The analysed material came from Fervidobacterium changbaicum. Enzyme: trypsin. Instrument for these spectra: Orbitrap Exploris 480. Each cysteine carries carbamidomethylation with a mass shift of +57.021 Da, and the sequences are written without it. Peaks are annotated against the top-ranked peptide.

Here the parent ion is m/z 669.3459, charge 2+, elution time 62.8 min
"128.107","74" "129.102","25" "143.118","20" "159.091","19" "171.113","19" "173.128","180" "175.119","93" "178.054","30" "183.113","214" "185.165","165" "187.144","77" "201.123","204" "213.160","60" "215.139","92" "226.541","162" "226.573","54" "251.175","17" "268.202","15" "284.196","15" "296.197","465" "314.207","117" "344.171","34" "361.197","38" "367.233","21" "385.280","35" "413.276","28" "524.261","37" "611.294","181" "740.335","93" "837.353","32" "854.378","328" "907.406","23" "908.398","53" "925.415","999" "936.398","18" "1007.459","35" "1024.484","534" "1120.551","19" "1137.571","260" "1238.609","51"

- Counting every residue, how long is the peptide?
  It contains 11 residues.

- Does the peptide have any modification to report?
  No.

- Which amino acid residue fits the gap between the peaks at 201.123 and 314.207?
  Gap of 113.084 observed, consistent with residue mass 113.084 for leucine or isoleucine (L/I).

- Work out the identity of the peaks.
  175.119 y1 +R
361.197 y2 +W
524.261 y3 +Y
611.294 y4 +S
740.335 y5 +E
854.378 y6 +N
925.415 y7 +A
1024.484 y8 +V
1137.571 y9 +L
1238.609 y10 +T
201.123 b2 +VT
314.207 b3 +L
413.276 b4 +V
344.171 y2-NH3
837.353 y6-NH3
907.406 y7-H2O
1007.459 y8-NH3
1120.551 y9-NH3
183.113 b2-H2O
296.197 b3-H2O
173.128 a2
385.280 a4
143.118 internal VA-CO
171.113 internal VA
185.165 internal LV-CO
187.144 internal TL-CO
213.160 internal LV
215.139 internal TL
284.196 internal LVA
159.091 imm(W)

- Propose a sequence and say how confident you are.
  VTLVANESYWR, probability 0.99

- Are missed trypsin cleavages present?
  No missed sites.

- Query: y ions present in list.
  y1, y2, y3, y4, y5, y6, y7, y8, y9 and y10.

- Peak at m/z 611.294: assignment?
  m/z 611.294, ion y4, the last 4 residues (SYWR), charge 1+.